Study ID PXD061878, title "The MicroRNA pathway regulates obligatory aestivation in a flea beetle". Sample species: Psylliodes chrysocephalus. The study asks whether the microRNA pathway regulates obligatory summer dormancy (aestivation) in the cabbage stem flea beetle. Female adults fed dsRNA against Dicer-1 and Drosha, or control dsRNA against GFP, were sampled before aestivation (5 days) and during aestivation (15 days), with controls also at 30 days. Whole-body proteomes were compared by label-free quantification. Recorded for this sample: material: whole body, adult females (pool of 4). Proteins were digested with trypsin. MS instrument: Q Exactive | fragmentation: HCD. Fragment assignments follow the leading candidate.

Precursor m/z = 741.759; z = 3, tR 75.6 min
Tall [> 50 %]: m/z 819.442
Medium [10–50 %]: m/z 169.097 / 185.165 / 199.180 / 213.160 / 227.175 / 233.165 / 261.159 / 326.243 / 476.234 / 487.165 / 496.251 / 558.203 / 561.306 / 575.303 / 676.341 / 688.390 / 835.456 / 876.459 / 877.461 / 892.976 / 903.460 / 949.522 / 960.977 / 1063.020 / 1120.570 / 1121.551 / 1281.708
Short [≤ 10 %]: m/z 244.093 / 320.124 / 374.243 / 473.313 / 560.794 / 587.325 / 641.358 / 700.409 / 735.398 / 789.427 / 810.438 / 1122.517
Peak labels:
- 587.325: y6+
- 700.409: y7+ +L
- 1281.708: y12+
- 641.358: y12++
- 735.398: y14++ +TS
- 819.442: y16++ +PA
- 892.976: y17++ +F
- 949.522: y18++ +L
- 227.175: b2+ +IL
- 326.243: b3+ +V
- 810.438: y16-H2O++
- 199.180: a2+
- 169.097: internal-PA
- 185.165: internal-LV-CO
- 213.160: internal-LV
- 233.165: internal-LF-CO
- 261.159: internal-LF
- 374.243: internal-FIL
- 473.313: internal-LVLF
Proposed sequence: ILVLFPATSPSHFILGNALGR
Est. probability: 0.90
Intensity explained: 59%; Protein match: UDP-glucuronosyltransferase (PSYICH_LOCUS3475, A0A9P0G4U0); Location: 20-40; Species: Psylliodes chrysocephalus; Residues the ladder does not order: P6-A7, T8-S9, P10-I14, G16-R21